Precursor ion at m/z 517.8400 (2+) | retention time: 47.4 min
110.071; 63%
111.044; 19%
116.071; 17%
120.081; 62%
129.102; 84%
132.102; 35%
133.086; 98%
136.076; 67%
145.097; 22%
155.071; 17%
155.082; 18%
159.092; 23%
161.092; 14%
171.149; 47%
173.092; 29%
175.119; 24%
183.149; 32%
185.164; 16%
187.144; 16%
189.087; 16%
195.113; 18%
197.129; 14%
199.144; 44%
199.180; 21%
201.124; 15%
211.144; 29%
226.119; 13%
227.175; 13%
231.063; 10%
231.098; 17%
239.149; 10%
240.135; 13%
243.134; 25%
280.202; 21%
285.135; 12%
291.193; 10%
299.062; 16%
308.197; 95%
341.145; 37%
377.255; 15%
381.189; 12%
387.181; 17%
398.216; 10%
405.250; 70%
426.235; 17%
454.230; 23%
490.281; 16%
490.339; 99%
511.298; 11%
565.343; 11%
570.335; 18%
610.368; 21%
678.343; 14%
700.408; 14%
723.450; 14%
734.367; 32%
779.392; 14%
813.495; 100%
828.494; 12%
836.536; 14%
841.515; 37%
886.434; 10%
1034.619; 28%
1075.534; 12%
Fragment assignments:
398.216: y3 +NHK
511.298: y4 +I
610.368: y5 +V
723.450: y6 +L
836.536: y7 +L
199.144: b2 +VV
129.102: y1-H2O
381.189: y3-NH3
171.149: a2
110.071: imm H
Matches:
  VVLLVINHK (90%)
PTMs: none | Chemical formula: C49H87N13O11 | Calculated mass: 1033.6648 Da | Share of listed intensity explained: 18% | Cleavages seen: 5 of 8 | Protein match: Cell cycle control protein 50A (TMEM30A, Q9NV96) | Protein positions: 341-349

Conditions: The sample material stems from Homo sapiens. The sample: material: lung tumor tissue; clinical group: non-small cell lung carcinoma; extract: MHC class I immunoprecipitation (W6/32), eluted peptides. Was there a digestion step? No, the peptides were measured without protease treatment. MS/MS acquired on orbitrap.